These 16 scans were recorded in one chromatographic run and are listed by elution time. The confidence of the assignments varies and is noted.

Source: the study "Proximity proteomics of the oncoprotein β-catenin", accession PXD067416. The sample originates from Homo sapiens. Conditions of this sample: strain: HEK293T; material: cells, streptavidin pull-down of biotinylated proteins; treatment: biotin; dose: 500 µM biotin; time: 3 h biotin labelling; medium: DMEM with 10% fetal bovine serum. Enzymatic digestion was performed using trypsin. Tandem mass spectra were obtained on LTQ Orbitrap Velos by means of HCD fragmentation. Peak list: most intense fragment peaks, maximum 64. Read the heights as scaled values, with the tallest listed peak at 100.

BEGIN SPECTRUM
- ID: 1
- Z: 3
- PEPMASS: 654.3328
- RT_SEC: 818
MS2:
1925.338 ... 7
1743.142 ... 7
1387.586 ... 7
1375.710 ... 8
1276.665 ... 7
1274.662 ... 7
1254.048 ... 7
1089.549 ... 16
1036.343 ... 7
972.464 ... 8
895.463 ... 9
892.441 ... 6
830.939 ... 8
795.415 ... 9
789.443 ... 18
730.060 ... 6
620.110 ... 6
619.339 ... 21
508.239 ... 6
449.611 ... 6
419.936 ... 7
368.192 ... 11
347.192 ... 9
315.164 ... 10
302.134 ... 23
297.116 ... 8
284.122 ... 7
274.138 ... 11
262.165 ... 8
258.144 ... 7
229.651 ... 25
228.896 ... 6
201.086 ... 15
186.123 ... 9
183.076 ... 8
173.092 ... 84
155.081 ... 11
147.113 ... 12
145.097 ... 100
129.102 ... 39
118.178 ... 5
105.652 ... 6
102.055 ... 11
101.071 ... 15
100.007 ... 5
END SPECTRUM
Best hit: TAEAGGVTGKGQDGIGSKAEK (confidence 90%)
Chemical formula: C80H137N25O32 | Share of listed intensity explained: 70%
Fragment ions:
mz,ion
101.071,imm Q
102.055,imm E
129.102,y1-H2O
145.097,a2
147.113,y1
155.081,b2-H2O
173.092,b2
183.076,int(AE-H2O)
186.123,int(GK)
201.086,int(AE)
258.144,y2-H2O
274.138,a3
284.122,b3-H2O
302.134,b3
315.164,int(GGVT)
347.192,y3
619.339,y6
789.443,y8
1089.549,y11
1274.662,y13
1375.710,y14

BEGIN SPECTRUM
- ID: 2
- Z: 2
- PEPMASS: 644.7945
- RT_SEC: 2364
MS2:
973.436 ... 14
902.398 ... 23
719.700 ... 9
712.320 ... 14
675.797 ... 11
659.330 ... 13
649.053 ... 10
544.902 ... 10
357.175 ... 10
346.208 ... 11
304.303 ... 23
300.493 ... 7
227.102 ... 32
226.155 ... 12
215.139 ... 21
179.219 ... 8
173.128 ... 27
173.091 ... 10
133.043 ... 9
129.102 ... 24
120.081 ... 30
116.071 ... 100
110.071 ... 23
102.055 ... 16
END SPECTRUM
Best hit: GGFPKDAGDGAAEP (confidence 60%)
Fragment ions:
mz,ion
102.055,imm E
116.071,y1
120.081,imm F
226.155,int(PK)
227.102,y2-H2O
902.398,b10
973.436,b11

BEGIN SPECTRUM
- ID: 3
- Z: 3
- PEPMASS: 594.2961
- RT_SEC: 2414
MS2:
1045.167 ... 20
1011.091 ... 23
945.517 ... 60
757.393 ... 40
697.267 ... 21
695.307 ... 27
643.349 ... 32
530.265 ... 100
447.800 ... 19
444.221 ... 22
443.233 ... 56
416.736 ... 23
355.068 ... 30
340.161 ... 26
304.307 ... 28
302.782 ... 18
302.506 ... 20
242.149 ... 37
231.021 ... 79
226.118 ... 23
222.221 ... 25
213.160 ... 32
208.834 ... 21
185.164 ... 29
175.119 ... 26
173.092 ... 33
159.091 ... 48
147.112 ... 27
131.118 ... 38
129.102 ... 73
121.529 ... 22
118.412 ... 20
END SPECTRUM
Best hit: WKEPGSGGPQNLSGPGGR (confidence 90%)
Chemical formula: C76H117N25O25 | Share of listed intensity explained: 32%
Fragment ions:
mz,ion
159.091,imm W
175.119,y1
340.161,int(PQN)
443.233,y5
444.221,b3
530.265,y6
643.349,y7
757.393,y8

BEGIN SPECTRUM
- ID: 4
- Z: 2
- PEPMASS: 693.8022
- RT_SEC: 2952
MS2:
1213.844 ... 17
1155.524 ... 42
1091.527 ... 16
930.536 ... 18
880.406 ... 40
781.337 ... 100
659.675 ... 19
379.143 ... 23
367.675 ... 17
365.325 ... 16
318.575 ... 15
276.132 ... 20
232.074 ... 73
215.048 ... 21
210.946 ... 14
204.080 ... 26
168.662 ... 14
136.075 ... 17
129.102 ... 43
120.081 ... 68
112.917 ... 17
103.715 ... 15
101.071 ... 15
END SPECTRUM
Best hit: AC(cam)FQVGTSEEMK (confidence 90%)
Chemical formula: C57H91N15O21S2 | Share of listed intensity explained: 68%
Fragment ions:
mz,ion
101.071,imm Q
120.081,imm F
129.102,y1-H2O
204.080,a2
232.074,b2
276.132,int(FQ)
379.143,b3
781.337,y7
880.406,y8
1155.524,y10

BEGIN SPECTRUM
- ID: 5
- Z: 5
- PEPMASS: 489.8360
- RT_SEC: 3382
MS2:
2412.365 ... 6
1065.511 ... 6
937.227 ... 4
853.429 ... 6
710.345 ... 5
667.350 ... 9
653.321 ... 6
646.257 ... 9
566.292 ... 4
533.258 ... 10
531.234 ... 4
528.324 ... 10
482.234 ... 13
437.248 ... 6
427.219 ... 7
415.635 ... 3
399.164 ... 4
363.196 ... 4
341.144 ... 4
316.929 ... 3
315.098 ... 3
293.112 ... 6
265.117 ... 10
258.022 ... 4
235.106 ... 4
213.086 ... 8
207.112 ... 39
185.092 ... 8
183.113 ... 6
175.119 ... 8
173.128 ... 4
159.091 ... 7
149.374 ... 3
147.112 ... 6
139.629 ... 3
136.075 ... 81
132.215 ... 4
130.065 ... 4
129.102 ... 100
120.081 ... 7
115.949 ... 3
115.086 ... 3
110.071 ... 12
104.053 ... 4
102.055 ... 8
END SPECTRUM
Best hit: AYEDGC(cam)KTVDLKPDWGKGYSR (confidence 90%)
Chemical formula: C107H161N29O35S | Share of listed intensity explained: 50%
Fragment ions:
mz,ion
102.055,imm E
136.075,imm Y
159.091,imm W
175.119,y1
185.092,int(PD-CO)
207.112,a2
213.086,int(PD)
235.106,b2
265.117,int(YE-CO)
293.112,int(YE)
399.164,int(PDW)
427.219,y7(2+)
482.234,y4
533.258,y9(2+)
667.350,y6
853.429,y7
1065.511,y9

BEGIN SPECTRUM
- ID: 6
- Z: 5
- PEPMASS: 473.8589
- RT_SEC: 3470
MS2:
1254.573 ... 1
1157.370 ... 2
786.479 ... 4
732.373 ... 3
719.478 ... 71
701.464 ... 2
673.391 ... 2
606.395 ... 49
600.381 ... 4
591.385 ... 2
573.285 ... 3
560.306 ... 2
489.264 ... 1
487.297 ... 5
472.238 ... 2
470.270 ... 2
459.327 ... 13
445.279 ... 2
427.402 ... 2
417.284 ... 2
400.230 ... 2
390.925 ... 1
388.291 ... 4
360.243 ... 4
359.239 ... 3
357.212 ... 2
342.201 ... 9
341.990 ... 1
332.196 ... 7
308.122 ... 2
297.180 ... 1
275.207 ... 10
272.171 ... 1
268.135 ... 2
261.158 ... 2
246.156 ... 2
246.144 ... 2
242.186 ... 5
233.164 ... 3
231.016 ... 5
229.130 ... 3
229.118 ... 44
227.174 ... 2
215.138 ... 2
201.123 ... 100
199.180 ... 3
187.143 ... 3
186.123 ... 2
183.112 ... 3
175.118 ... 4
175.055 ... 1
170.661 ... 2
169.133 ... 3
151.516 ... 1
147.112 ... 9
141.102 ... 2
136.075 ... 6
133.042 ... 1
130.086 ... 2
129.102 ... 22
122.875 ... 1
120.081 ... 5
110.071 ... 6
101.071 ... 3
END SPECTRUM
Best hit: no confident match
Part of the spectrum fits: DIIFAIKK/2 at m/z 474.30, with y1 147.112, b2 229.118, y2 275.207, b3 342.201, y3 388.291, y4 459.327, b5 560.306, y5 606.395, b6 673.391, y6 719.478

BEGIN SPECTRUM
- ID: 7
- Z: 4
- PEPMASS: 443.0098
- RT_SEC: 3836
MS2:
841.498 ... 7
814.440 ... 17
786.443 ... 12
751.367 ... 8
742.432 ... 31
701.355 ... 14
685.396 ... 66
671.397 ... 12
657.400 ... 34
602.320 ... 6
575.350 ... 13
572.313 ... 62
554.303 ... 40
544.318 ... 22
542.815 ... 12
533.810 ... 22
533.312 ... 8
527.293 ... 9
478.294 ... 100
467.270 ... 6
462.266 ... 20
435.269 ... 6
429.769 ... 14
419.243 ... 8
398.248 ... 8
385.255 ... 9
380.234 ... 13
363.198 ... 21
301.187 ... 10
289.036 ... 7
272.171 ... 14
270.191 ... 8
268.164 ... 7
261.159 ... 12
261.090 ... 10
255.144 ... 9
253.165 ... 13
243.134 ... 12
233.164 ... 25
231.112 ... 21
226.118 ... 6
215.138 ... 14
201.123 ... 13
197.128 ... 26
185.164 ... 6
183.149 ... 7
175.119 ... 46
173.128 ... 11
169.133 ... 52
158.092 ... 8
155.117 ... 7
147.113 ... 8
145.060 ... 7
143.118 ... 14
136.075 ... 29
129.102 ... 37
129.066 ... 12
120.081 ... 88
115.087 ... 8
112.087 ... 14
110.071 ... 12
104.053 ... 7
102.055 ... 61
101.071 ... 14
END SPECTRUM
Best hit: LRQSSLEPVAFRLPR (confidence 99%)
Chemical formula: C79H133N25O21 | Share of listed intensity explained: 71%
Fragment ions:
mz,ion
101.071,imm Q
102.055,imm E
112.087,imm R-NH3
120.081,imm F
158.092,y1-NH3
169.133,int(PV-CO)
173.128,int(SL-CO)
175.119,y1
197.128,int(PV)
201.123,int(SL)
215.138,int(LE-CO)
243.134,int(LE)
253.165,b2-NH3
255.144,y2-NH3
268.164,int(PVA)
270.191,b2
272.171,y2
380.234,y6(2+)
385.255,y3
398.248,b3
429.769,y7(2+)
467.270,b4-H2O
478.294,y8(2+)
533.810,y9-H2O(2+)
542.815,y9(2+)
544.318,a5
554.303,b5-H2O
572.313,b5
657.400,a6
671.397,y5-NH3
685.396,b6
742.432,y6-NH3
786.443,a7
814.440,b7
841.498,y7-NH3

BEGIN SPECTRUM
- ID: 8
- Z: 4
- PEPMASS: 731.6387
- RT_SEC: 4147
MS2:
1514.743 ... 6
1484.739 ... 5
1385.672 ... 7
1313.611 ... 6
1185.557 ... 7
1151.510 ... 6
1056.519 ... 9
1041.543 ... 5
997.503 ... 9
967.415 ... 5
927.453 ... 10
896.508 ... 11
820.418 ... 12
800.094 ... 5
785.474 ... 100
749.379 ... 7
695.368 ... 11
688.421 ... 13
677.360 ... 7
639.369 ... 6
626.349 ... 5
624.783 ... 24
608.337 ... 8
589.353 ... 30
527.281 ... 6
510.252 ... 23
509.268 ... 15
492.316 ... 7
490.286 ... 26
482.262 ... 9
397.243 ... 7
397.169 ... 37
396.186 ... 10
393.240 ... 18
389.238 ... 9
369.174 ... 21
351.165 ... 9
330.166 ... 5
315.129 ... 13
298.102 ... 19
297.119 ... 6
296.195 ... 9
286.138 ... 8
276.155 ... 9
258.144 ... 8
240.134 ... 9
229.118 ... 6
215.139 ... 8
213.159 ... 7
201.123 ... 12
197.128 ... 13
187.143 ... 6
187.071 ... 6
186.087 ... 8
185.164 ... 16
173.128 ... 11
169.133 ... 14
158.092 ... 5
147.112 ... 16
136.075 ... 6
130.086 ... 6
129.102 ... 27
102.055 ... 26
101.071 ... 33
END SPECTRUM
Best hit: QGEVIVSIEEKPKEVSEEQPVVTLEK (confidence 90%)
Chemical formula: C128H215N31O46 | Share of listed intensity explained: 78%
Fragment ions:
mz,ion
101.071,a1
102.055,imm E
129.102,y1-H2O
130.086,y1-NH3
147.112,y1
158.092,a2
169.133,int(PV-CO)
173.128,int(SI-CO)
185.164,int(VI-CO)
186.087,b2
187.071,int(GE)
187.143,int(TL-CO)
197.128,int(PV)
201.123,int(SI)
213.159,int(VI)
215.139,int(TL)
229.118,int(EV)
258.144,y2-H2O
276.155,y2
286.138,int(GEV)
296.195,int(PVV)
297.119,b3-H2O
298.102,b3-NH3
315.129,b3
330.166,int(SIE)
389.238,y3
393.240,y7(2+)
396.186,b4-H2O
397.169,b4-NH3
397.243,int(PVVT)
490.286,y4
509.268,b5-H2O
510.252,b5-NH3
527.281,b5
589.353,y5
608.337,b6-H2O
626.349,b6
639.369,int(PVVTLE)
688.421,y6
695.368,b7-H2O
785.474,y7
896.508,y8-NH3
997.503,b18-NH3(2+)

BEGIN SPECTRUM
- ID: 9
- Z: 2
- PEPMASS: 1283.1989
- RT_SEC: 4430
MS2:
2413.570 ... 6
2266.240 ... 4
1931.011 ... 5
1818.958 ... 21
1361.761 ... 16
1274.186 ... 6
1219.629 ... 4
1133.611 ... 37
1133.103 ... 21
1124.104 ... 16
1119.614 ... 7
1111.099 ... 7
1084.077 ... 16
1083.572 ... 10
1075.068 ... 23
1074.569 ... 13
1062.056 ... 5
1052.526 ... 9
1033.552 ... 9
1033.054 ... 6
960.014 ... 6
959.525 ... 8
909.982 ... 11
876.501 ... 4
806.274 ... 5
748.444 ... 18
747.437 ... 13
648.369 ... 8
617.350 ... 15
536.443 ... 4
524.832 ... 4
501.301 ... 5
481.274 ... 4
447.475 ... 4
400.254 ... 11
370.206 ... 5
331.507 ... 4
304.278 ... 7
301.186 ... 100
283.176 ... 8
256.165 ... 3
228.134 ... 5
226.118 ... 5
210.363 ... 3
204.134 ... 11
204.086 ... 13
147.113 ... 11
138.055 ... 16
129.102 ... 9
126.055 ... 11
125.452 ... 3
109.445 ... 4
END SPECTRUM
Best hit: AAINKHIQTLRDWGVDVFTVPGK (confidence 99%)
Chemical formula: C117H185N33O32 | Share of listed intensity explained: 75%
Fragment ions:
mz,ion
129.102,y1-H2O
147.113,y1
204.134,y2
228.134,int(IN)
256.165,b3
283.176,y3-H2O
301.186,y3
370.206,b4
400.254,y4
481.274,b5-NH3
501.301,y5
617.350,b6-H2O
648.369,y6
747.437,y7
748.444,b7
876.501,b8
909.982,b16(2+)
1033.054,b18(2+)
1033.552,b18(2+)+i
1074.569,b19-H2O(2+)
1075.068,b19-NH3(2+)
1083.572,b19(2+)
1084.077,b19(2+)+i
1124.104,b20-H2O(2+)
1133.103,b20(2+)
1133.611,b20(2+)+i
1274.186,precursor-H2O(2+)
1361.761,b12
1818.958,b16

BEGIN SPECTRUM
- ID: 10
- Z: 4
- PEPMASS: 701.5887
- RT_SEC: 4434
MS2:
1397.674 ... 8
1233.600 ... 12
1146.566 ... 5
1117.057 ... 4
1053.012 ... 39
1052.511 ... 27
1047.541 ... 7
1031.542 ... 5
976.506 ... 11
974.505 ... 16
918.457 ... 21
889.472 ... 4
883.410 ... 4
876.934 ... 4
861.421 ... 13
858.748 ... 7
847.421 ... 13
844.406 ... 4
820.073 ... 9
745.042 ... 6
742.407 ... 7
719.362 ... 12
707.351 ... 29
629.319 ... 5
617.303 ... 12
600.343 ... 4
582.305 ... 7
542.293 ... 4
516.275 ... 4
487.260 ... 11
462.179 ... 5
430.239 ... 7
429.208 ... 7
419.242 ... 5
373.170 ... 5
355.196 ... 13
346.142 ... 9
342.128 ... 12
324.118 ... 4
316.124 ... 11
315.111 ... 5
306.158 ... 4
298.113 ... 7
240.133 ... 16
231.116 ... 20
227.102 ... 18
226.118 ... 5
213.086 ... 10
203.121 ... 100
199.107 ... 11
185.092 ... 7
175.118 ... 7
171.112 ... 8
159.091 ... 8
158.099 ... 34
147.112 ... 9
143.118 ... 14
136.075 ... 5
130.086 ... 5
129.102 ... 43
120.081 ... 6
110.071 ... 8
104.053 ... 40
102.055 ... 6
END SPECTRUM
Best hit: MVDPEKPQLGMIDRWYHPGC(cam)FVK (confidence 90%)
Chemical formula: C127H191N33O33S3 | Share of listed intensity explained: 52%
Fragment ions:
mz,ion
102.055,imm E
104.053,imm M
110.071,imm H
120.081,imm F
129.102,y1-H2O
130.086,y1-NH3
136.075,imm Y
147.112,y1
159.091,imm W
203.121,a2
231.116,b2
315.111,int(PGC(cam))
324.118,int(DPE-H2O)
342.128,int(DPE)
346.142,b3
355.196,int(PEK)
462.179,int(PGC(cam)F)
707.351,y6
820.073,y20(3+)
844.406,y7
883.410,y14(2+)
1052.511,y17(2+)
1053.012,y17(2+)+i

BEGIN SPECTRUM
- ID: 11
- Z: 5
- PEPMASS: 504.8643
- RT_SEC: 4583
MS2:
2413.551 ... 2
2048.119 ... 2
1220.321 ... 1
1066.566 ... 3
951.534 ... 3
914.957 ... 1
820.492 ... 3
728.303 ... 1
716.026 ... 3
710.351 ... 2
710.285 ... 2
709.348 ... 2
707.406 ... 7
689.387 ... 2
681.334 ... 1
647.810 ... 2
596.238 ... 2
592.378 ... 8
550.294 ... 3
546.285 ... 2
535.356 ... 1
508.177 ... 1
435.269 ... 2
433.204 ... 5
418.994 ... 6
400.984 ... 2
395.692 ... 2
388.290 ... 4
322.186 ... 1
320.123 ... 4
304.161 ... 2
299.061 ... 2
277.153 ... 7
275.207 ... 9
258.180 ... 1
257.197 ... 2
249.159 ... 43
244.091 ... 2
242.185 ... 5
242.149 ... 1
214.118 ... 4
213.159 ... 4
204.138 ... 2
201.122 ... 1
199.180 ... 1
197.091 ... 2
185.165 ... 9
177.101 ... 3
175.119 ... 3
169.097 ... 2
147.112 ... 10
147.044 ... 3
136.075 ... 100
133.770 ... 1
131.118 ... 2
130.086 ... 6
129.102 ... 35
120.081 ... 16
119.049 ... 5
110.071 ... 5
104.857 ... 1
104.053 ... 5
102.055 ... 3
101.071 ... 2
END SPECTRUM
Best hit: YIVNGSHEANKLQDMLDGFIKK (confidence 90%)
Chemical formula: C112H178N30O34S | Share of listed intensity explained: 81%
Fragment ions:
mz,ion
101.071,imm Q
102.055,imm E
104.053,imm M
110.071,imm H
120.081,imm F
129.102,y1-H2O
130.086,y1-NH3
136.075,imm Y
147.112,y1
185.165,int(IV-CO)
213.159,int(IV)
214.118,int(VN)
242.149,int(LQ)
242.185,int(KL)
244.091,int(QD)
249.159,a2
257.197,y2-H2O
258.180,y2-NH3
275.207,y2
277.153,b2
320.123,int(DGF)
388.290,y3
433.204,int(LDGF)
535.356,y4
592.378,y5
689.387,y6-H2O
707.406,y6
820.492,y7
951.534,y8
1066.566,y9

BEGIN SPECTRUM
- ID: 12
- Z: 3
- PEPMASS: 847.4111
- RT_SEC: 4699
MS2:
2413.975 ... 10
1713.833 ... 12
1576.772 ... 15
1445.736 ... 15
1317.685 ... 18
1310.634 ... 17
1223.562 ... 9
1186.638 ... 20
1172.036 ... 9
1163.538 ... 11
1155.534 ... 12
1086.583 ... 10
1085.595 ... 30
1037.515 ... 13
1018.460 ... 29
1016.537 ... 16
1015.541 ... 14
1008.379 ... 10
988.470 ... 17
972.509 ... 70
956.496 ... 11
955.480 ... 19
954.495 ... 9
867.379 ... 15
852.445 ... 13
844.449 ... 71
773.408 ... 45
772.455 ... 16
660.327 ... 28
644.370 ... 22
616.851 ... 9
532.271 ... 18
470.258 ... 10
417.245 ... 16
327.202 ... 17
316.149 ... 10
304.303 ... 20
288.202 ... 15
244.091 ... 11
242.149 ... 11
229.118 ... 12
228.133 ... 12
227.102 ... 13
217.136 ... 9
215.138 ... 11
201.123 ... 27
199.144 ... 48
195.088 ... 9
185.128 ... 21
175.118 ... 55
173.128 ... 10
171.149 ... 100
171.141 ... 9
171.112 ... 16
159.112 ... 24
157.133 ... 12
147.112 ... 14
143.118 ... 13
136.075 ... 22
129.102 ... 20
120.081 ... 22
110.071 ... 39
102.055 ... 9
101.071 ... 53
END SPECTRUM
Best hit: VVQEENQHMQMTIQALQDELR (confidence 99%)
Chemical formula: C105H174N32O37S2 | Share of listed intensity explained: 61%
Fragment ions:
mz,ion
101.071,imm Q
102.055,imm E
110.071,imm H
157.133,int(AL-CO)
171.149,a2
175.118,y1
185.128,int(AL)
199.144,b2
215.138,int(TI)
228.133,int(VQ)
242.149,int(IQ)
244.091,int(EN)
288.202,y2
327.202,b3
417.245,y3
532.271,y4
660.327,y5
773.408,y6
844.449,y7
954.495,y8-H2O
955.480,y8-NH3
972.509,y8
1085.595,y9
1186.638,y10
1317.685,y11
1445.736,y12
1576.772,y13
1713.833,y14

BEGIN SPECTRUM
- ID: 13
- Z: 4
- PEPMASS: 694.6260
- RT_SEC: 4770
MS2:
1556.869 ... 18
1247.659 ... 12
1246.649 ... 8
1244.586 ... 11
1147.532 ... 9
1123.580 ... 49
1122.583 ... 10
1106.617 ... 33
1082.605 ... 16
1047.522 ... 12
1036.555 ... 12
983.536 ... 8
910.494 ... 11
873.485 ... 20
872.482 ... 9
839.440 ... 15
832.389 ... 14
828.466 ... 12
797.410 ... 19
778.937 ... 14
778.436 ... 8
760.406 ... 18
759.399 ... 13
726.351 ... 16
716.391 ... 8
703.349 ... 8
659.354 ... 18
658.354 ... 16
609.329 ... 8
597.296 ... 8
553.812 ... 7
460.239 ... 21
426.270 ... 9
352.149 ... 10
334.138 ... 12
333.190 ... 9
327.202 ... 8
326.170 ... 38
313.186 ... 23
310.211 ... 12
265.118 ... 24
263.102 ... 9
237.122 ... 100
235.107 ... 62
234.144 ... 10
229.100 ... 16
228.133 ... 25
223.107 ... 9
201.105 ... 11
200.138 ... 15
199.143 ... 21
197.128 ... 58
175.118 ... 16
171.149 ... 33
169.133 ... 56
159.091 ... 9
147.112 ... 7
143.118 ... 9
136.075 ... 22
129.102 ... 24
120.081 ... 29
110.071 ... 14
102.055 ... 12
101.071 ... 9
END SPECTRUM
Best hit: DFPVESVKLTEVPVEPVLTVHPESK (confidence 90%)
Chemical formula: C127H203N29O40 | Share of listed intensity explained: 30%
Fragment ions:
mz,ion
102.055,imm E
110.071,imm H
120.081,imm F
129.102,y1-H2O
147.112,y1
234.144,y2
235.107,a2
263.102,b2
310.211,int(PVL)
326.170,int(PVE)
460.239,y4
553.812,y10(2+)
597.296,y5
609.329,y11-H2O(2+)
659.354,y12-NH3(2+)
716.391,y13(2+)
797.410,y7
910.494,y8
1106.617,y10
Probably mixed in: TYSYLTPDLWK/2 at m/z 693.85, with b2 265.118, y2 333.190, b3 352.149, y5 658.354, y6 759.399, y7 872.482, y9 1122.583

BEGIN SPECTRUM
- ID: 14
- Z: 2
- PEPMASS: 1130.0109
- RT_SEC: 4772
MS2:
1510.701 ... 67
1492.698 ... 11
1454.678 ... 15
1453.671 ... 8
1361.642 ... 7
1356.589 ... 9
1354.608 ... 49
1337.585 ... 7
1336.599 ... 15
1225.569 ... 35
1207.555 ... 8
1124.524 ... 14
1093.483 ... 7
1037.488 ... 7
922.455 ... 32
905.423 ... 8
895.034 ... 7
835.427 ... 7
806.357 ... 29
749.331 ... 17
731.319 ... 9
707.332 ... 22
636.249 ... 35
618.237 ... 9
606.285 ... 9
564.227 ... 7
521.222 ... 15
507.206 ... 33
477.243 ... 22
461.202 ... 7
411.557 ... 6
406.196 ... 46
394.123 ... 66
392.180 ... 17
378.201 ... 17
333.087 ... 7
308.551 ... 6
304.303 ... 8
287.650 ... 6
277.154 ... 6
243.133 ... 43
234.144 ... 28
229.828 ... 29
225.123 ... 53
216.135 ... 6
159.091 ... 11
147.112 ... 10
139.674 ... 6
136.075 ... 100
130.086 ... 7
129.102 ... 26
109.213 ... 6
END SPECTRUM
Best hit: (ac)-SLYDDLGVETSDSKTEGWSK (confidence 90%)
Chemical formula: C97H147N23O39 | Share of listed intensity explained: 87%
Fragment ions:
mz,ion
129.102,y1-H2O
130.086,y1-NH3
136.075,imm Y
147.112,y1
159.091,imm W
216.135,y2-H2O
225.123,b2-H2O
234.144,y2
243.133,b2
277.154,int(LY)
378.201,a3
392.180,int(LYD)
394.123,int(YDD)
406.196,b3
477.243,y4
507.206,int(LYDD)
521.222,b4
606.285,y5
618.237,b5-H2O
636.249,b5
707.332,y6
731.319,b6-H2O
749.331,b6
806.357,b7
835.427,y7
905.423,b8
922.455,y8
1037.488,y9
1124.524,y10
1207.555,y11-H2O
1225.569,y11
1336.599,y12-H2O
1354.608,y12
1453.671,y13
1492.698,y14-H2O
1510.701,y14

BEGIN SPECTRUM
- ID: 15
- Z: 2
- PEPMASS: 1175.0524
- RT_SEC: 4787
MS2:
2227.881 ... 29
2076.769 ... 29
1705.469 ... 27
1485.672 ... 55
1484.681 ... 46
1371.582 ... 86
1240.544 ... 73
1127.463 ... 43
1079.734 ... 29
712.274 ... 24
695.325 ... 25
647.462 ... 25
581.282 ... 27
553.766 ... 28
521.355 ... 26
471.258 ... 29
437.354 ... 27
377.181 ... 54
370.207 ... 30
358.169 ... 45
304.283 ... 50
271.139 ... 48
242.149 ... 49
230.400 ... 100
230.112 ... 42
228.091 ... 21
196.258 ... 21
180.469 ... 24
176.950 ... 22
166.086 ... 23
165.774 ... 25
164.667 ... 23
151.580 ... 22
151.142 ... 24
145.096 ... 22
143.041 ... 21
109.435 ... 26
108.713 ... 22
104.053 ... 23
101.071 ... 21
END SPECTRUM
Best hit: VMNHVNSGC(cam)QLMLTQQLQTF (confidence 90%)
Chemical formula: C99H161N29O31S3 | Share of listed intensity explained: 40%
Fragment ions:
mz,ion
101.071,imm Q
104.053,imm M
166.086,y1
358.169,int(TQQ)
370.207,int(QQL)
377.181,y3-H2O
581.282,b5
695.325,b6
1127.463,b10
1240.544,b11
1371.582,b12
1484.681,b13
1485.672,b13+i

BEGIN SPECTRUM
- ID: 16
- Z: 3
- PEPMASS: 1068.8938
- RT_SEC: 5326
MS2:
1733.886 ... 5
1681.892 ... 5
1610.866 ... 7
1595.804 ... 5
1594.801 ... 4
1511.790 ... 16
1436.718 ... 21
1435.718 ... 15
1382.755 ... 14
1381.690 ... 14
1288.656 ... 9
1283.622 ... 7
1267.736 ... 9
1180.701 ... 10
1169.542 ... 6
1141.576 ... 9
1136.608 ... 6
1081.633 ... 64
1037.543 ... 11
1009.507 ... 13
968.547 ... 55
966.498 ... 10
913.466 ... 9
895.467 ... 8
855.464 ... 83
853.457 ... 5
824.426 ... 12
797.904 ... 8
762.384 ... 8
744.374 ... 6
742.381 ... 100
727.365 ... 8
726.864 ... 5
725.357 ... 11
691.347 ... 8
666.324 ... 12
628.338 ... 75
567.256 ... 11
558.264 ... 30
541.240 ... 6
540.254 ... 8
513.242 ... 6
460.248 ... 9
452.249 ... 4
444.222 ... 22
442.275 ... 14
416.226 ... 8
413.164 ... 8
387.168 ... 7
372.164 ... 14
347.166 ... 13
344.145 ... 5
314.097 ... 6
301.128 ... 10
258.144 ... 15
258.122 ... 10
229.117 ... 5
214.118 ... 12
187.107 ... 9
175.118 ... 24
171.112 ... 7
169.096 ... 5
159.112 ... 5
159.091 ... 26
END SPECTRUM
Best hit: SVAWNPSPAVC(cam)LVAAAVEDSVLLLNPALGDR (confidence 99%)
Chemical formula: C142H230N38O44S | Share of listed intensity explained: 76%
Fragment ions:
mz,ion
159.091,imm W
159.112,a2
169.096,b2-H2O
171.112,int(VA)
175.118,y1
187.107,b2
214.118,int(AAA)
229.117,int(VE)
258.122,int(AW)
258.144,b3
301.128,int(WN)
344.145,int(VED)
347.166,y3
372.164,int(AWN)
416.226,a4
444.222,b4
452.249,int(PSPAV)
460.248,y4
540.254,b5-H2O
541.240,b5-NH3
558.264,b5
628.338,y6
725.357,y7-NH3
742.381,y7
855.464,y8
968.547,y9
1009.507,b10
1081.633,y10
1169.542,b11
1180.701,y11
1267.736,y12
1381.690,b13
1382.755,y13
1511.790,y14
1594.801,b16
1595.804,b16+i
1610.866,y15
1681.892,y16